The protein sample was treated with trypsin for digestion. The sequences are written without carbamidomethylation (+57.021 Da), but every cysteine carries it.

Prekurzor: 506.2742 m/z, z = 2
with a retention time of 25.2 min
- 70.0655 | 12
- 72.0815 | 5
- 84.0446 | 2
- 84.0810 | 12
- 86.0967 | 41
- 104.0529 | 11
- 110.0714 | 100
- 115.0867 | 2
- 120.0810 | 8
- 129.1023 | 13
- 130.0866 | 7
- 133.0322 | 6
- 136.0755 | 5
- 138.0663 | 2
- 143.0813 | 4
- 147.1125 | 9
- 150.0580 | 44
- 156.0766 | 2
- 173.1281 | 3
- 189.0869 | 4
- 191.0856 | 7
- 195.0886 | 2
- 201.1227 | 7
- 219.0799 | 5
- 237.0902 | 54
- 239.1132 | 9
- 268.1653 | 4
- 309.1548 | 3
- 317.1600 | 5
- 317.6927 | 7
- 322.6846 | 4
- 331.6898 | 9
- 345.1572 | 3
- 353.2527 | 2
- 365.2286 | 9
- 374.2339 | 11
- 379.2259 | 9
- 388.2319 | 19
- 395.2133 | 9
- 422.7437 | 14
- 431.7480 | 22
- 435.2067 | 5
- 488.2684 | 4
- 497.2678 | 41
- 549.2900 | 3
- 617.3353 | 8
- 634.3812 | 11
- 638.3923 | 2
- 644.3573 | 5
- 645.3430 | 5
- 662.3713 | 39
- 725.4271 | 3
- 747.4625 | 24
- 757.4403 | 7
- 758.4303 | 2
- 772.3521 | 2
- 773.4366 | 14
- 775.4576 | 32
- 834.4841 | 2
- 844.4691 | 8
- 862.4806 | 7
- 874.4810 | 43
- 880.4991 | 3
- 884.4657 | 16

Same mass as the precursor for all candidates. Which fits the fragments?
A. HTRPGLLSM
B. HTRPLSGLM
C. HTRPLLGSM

Answer: A

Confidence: 99%
Peak labels: {"150.0580": "y(1)", "237.0902": "y(2)", "617.3353": "y(6)", "773.4366": "y(7)", "874.4810": "y(8)", "239.1132": "b(2)", "395.2133": "b(3)", "549.2900": "b(5)", "662.3713": "b(6)", "331.6898": "b(6)^2", "775.4576": "b(7)", "388.2319": "b(7)^2", "862.4806": "b(8)", "431.7480": "b(8)^2", "219.0799": "y(2)-H2O", "644.3573": "b(6)-H2O", "645.3430": "b(6)-NH3", "322.6846": "b(6)-H2O^2", "757.4403": "b(7)-H2O", "758.4303": "b(7)-NH3", "379.2259": "b(7)-H2O^2", "844.4691": "b(8)-H2O", "422.7437": "b(8)-H2O^2", "634.3812": "a(6)", "747.4625": "a(7)", "497.2678": "parent-H2O^2", "173.1281": "int LS-CO", "201.1227": "int LS", "268.1653": "int PGL", "70.0655": "imm(P)", "86.0967": "imm(L/I)", "104.0529": "imm(M)", "110.0714": "imm(H)"}